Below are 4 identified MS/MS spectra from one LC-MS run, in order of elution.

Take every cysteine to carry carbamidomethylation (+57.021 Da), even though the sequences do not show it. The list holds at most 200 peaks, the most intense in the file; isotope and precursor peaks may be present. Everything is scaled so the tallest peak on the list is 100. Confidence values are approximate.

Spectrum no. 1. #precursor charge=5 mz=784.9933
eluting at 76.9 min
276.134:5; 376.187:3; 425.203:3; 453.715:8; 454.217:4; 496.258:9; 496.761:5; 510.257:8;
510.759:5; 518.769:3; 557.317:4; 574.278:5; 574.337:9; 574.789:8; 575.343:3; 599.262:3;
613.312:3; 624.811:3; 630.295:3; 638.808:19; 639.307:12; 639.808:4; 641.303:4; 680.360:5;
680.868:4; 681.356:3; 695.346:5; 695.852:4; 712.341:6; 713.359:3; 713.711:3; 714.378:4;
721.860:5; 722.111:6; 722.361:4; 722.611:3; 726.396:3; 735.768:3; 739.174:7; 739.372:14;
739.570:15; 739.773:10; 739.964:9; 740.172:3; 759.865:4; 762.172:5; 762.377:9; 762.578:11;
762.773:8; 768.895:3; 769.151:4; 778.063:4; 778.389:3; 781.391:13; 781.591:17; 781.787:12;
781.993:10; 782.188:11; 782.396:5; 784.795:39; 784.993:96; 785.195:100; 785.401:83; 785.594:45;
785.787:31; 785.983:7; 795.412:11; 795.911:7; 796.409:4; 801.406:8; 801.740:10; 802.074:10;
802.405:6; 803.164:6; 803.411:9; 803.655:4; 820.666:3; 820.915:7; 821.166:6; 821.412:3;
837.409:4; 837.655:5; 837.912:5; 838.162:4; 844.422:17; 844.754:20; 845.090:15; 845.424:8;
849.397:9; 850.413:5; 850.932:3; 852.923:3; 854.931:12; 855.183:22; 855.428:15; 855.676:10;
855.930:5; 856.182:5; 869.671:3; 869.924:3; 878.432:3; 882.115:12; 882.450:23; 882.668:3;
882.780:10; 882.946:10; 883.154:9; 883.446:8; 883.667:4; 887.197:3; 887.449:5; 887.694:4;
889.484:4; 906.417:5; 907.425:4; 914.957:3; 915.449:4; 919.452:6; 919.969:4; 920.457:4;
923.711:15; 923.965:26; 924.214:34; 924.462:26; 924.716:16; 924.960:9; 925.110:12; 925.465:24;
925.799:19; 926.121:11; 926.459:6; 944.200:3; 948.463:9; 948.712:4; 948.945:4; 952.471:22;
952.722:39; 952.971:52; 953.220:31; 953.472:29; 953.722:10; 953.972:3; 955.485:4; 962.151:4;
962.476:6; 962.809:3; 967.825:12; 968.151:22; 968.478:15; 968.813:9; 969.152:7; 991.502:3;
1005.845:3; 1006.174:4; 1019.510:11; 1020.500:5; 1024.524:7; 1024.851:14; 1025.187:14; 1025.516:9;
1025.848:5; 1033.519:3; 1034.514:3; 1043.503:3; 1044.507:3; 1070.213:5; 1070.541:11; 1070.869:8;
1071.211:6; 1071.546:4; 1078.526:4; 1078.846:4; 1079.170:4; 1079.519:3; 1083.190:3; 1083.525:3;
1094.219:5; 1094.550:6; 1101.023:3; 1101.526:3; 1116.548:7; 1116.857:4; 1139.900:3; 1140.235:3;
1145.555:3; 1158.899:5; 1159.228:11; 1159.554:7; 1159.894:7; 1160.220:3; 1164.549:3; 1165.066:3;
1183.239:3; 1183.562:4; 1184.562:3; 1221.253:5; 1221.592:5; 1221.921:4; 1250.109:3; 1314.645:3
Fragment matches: 574.337 is y4 | 948.463 is y7 | 680.360 is y11 2+ | 795.412 is y13 2+ | 852.923 is y14 2+ | 801.406 is y20 3+ | 844.422 is y21 3+ | 882.115 is y22 3+ | 967.825 is y24 3+ | 1024.524 is y26 3+ | 1070.213 is y27 3+ | 739.174 is y31 5+ | 762.172 is y32 5+ | 376.187 is b3 | 641.303 is b5 | 712.341 is b6 | 849.397 is b7 | 425.203 is b7 2+ | 906.417 is b8 | 453.715 is b8 2+ | 1019.510 is b9 | 510.257 is b9 2+ | 574.278 is b10 2+ | 638.808 is b11 2+ | 695.346 is b12 2+ | 759.865 is b13 2+ | 739.372 is b19 3+ | 991.502 is b26 3+ | 1158.899 is b30 3+ | 557.317 is y4-NH3 | 887.449 is y15-H2O 2+ | 630.295 is b11-NH3 2+ | 613.312 is a5 | 878.432 is a8 | 781.391 is p-NH3 5+ | 784.795 is p 5+ | 454.217 is b8 2+ 13C | 510.759 is b9 2+ 13C | 575.343 is y4 13C | 639.307 is b11 2+ 13C | 639.808 is b11 2+ 13C2 | 680.868 is y11 2+ 13C | 695.852 is b12 2+ 13C | 762.377 is y32 5+ 13C | 762.578 is y32 5+ 13C2 | 762.773 is y32 5+ 13C3 | 781.591 is p-NH3 5+ 13C | 781.787 is p-NH3 5+ 13C2 | 781.993 is p-NH3 5+ 13C3 | 784.993 is p 5+ 13C | 785.195 is p 5+ 13C2 | 785.401 is p 5+ 13C3 | 795.911 is y13 2+ 13C | 796.409 is y13 2+ 13C2 | 801.740 is y20 3+ 13C | 802.074 is y20 3+ 13C2 | 802.405 is y20 3+ 13C3 | 844.754 is y21 3+ 13C | 845.090 is y21 3+ 13C2 | 845.424 is y21 3+ 13C3 | 882.450 is y22 3+ 13C | 882.780 is y22 3+ 13C2 | 907.425 is b8 13C | 1024.851 is y26 3+ 13C | 1025.187 is y26 3+ 13C2 | 1025.516 is y26 3+ 13C3 | 1070.541 is y27 3+ 13C | 1070.869 is y27 3+ 13C2 | 1071.211 is y27 3+ 13C3 | 1159.228 is b30 3+ 13C | 1159.554 is b30 3+ 13C2 | 1159.894 is b30 3+ 13C3
Ranked matches:
1) IDFQHAHGLQELEFIRGHSDTEAARLCVDQWLK as its M+1 isotope - 0.90
PTMs: only the fixed ones
Protein: E3 SUMO-protein ligase ZNF451 (ZNF451, Q9Y4E5)

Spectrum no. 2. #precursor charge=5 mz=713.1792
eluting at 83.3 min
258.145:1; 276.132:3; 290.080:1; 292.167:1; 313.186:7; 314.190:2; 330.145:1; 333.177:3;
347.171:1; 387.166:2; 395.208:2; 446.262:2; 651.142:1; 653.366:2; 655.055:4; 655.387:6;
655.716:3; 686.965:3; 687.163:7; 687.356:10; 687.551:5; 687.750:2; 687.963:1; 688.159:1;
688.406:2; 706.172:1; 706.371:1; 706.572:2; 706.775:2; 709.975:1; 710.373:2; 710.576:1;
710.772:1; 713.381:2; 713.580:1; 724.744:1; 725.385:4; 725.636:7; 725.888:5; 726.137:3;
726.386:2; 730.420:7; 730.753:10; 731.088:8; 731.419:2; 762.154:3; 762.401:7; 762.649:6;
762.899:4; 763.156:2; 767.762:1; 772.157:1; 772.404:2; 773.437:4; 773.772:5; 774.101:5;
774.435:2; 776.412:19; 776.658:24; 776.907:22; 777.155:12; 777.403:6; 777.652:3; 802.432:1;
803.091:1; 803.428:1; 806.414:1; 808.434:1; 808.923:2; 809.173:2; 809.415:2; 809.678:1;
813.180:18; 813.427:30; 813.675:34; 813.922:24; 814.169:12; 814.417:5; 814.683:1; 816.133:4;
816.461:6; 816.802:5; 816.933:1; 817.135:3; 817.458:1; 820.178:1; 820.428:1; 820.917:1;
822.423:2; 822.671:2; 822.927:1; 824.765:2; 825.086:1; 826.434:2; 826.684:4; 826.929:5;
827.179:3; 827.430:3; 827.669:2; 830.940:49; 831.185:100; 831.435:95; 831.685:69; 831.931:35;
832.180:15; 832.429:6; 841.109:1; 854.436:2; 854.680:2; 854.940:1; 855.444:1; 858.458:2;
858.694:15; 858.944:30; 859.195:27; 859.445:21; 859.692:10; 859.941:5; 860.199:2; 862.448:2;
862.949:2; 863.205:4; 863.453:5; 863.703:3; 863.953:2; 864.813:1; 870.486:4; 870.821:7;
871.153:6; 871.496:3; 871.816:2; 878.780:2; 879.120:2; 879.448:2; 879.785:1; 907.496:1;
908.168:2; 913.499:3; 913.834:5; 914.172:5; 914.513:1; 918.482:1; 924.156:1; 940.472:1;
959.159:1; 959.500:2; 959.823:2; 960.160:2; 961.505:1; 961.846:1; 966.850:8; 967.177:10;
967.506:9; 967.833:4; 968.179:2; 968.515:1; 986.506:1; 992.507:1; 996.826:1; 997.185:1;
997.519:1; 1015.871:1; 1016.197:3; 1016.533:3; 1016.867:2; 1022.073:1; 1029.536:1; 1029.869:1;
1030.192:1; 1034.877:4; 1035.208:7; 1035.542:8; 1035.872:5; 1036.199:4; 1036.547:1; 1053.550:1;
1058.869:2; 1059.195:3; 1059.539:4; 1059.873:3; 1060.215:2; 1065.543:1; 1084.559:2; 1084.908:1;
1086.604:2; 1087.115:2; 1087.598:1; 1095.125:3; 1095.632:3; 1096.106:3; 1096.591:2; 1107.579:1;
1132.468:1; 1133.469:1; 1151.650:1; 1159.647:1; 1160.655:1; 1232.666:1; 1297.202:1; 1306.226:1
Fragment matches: 333.177 is y3 | 446.262 is y4 | 802.432 is y7 | 655.055 is y17 3+ | 1095.125 is y19 2+ | 730.420 is y19 3+ | 1159.647 is y20 2+ | 773.437 is y20 3+ | 816.133 is y21 3+ | 870.486 is y22 3+ | 913.499 is y23 3+ | 966.850 is y24 3+ | 1015.871 is y25 3+ | 1034.877 is y26 3+ | 1107.579 is y28 3+ | 313.186 is b3 | 959.159 is b24 3+ | 258.145 is y2-H2O | 1086.604 is y19-NH3 2+ | 314.190 is b3 13C | 655.387 is y17 3+ 13C | 655.716 is y17 3+ 13C2 | 730.753 is y19 3+ 13C | 731.088 is y19 3+ 13C2 | 731.419 is y19 3+ 13C3 | 773.772 is y20 3+ 13C | 774.101 is y20 3+ 13C2 | 774.435 is y20 3+ 13C3 | 803.428 is y7 13C | 816.461 is y21 3+ 13C | 816.802 is y21 3+ 13C2 | 817.135 is y21 3+ 13C3 | 870.821 is y22 3+ 13C | 871.153 is y22 3+ 13C2 | 871.496 is y22 3+ 13C3 | 913.834 is y23 3+ 13C | 914.172 is y23 3+ 13C2 | 914.513 is y23 3+ 13C3 | 959.500 is b24 3+ 13C | 967.177 is y24 3+ 13C | 967.506 is y24 3+ 13C2 | 967.833 is y24 3+ 13C3 | 1016.197 is y25 3+ 13C | 1016.533 is y25 3+ 13C2 | 1016.867 is y25 3+ 13C3 | 1035.208 is y26 3+ 13C | 1035.542 is y26 3+ 13C2 | 1035.872 is y26 3+ 13C3 | 1087.115 is y19-NH3 2+ 13C | 1095.632 is y19 2+ 13C
Ranked matches:
1) LQAFGFCEYKEPESTLRALRLLHDLQIGEK - 0.90
PTMs: only the fixed ones
Protein: RNA-binding protein 25 (RBM25, P49756)

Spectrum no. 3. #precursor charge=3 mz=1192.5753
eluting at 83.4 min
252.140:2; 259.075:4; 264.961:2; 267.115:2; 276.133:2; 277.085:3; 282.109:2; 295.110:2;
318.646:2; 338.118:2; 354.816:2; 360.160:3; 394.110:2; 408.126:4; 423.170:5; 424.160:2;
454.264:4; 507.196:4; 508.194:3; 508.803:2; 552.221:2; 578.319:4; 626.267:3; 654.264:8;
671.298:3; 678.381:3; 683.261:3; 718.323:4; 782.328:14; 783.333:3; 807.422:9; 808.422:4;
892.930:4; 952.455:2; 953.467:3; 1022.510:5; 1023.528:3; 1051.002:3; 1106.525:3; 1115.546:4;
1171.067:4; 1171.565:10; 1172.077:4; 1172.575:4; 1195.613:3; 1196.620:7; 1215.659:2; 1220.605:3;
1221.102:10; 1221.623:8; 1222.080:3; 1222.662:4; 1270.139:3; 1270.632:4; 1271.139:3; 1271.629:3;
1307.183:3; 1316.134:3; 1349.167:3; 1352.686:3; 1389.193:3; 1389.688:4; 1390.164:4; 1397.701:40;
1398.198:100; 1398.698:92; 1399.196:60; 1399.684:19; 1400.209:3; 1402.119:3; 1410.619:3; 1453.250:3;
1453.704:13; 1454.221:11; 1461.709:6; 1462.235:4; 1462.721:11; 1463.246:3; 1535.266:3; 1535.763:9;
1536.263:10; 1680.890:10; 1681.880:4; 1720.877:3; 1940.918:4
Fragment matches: 1680.890 is y15 | 1171.067 is y21 2+ | 1220.605 is y22 2+ | 1270.139 is y23 2+ | 1349.167 is y25 2+ | 1397.701 is y26 2+ | 1535.266 is y28 2+ | 360.160 is b3 | 507.196 is b4 | 654.264 is b5 | 782.328 is b6 | 1389.193 is y26-NH3 2+ | 718.323 is b6-CH4SO | 626.267 is a5 | 408.126 is int. MEM[Oxidation] | 423.170 is int. M[Oxidation]FQ | 454.264 is int. PSAVV | 783.333 is b6 13C | 1171.565 is y21 2+ 13C | 1270.632 is y23 2+ 13C | 1271.139 is y23 2+ 13C2 | 1389.688 is y26-NH3 2+ 13C | 1398.198 is y26 2+ 13C | 1398.698 is y26 2+ 13C2 | 1399.196 is y26 2+ 13C3 | 1535.763 is y28 2+ 13C | 1536.263 is y28 2+ 13C2 | 1681.880 is y15 13C
Ranked matches:
1) VMEM[Oxidation]FQPSAVVLQCGSDSLSGDRLGCFNLTIK - 0.85
PTMs: oxidation on M4
Protein: Histone deacetylase 1 (HDAC1, Q13547)

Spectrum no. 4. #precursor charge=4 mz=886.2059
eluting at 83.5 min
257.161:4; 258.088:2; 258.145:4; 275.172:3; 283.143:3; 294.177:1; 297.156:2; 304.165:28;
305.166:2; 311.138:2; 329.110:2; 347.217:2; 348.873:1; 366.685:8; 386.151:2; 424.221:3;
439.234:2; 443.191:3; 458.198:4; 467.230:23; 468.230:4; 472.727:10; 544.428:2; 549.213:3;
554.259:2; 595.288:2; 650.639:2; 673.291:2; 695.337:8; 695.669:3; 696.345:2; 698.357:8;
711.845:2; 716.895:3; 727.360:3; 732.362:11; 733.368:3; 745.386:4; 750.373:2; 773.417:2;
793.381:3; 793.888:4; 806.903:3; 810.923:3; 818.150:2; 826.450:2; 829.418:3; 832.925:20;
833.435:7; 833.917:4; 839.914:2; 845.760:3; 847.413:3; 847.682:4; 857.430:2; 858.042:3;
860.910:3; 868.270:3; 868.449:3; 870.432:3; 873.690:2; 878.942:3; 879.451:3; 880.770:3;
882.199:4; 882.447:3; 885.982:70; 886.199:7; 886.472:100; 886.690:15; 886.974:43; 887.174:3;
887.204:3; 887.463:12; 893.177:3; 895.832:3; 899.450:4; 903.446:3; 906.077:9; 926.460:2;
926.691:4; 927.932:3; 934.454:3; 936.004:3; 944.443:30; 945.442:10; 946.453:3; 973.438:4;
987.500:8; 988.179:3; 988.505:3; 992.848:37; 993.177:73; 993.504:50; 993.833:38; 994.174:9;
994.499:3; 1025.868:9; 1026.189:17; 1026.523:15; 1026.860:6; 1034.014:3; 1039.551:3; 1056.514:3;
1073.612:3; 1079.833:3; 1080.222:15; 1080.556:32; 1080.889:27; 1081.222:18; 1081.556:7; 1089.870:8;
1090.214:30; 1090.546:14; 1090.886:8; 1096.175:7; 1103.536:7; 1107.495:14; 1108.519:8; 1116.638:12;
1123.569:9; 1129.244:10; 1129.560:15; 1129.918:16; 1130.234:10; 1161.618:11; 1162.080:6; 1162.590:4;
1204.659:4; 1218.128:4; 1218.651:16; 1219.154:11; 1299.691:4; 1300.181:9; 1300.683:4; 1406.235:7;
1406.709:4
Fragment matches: 275.172 is y2 | 732.362 is y6 | 366.685 is y6 2+ | 944.443 is y8 | 472.727 is y8 2+ | 1107.495 is y9 | 554.259 is y9 2+ | 992.848 is y25 3+ | 1025.868 is y26 3+ | 1080.222 is y27 3+ | 1129.244 is y28 3+ | 304.165 is b2 | 467.230 is b3 | 1161.618 is b19 2+ | 1218.128 is b20 2+ | 1299.691 is b21 2+ | 1089.870 is b27 3+ | 257.161 is y2-H2O | 258.145 is y2-NH3 | 711.845 is b11-NH3 2+ | 847.413 is b14-NH3 2+ | 1039.551 is b17-NH3 2+ | 439.234 is a3 | 886.199 is p 4+ | 458.198 is int. DGRE | 305.166 is b2 13C | 468.230 is b3 13C | 733.368 is y6 13C | 945.442 is y8 13C | 946.453 is y8 13C2 | 993.177 is y25 3+ 13C | 993.504 is y25 3+ 13C2 | 993.833 is y25 3+ 13C3 | 1080.556 is y27 3+ 13C | 1080.889 is y27 3+ 13C2 | 1081.222 is y27 3+ 13C3 | 1300.181 is b21 2+ 13C | 1300.683 is b21 2+ 13C2
Ranked matches:
1) [Carbamyl]-LFYVPQRPYMTLGTLRDQVIYPDGREDQK - 0.90
PTMs: carbamylation on the N-terminus
Protein: ATP-binding cassette sub-family D member 3 (ABCD3, P28288)

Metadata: Species: Homo sapiens. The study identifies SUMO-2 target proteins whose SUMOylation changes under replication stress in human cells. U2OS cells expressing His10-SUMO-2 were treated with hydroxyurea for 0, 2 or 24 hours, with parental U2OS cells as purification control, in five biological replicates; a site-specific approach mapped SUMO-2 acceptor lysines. Recorded for this sample: strain: U2OS; treatment: hydroxyurea; time: 2 h; extract: His10-SUMO-2 conjugate purification (denaturing). The proteins were cleaved with trypsin. Fragment ions were generated by HCD.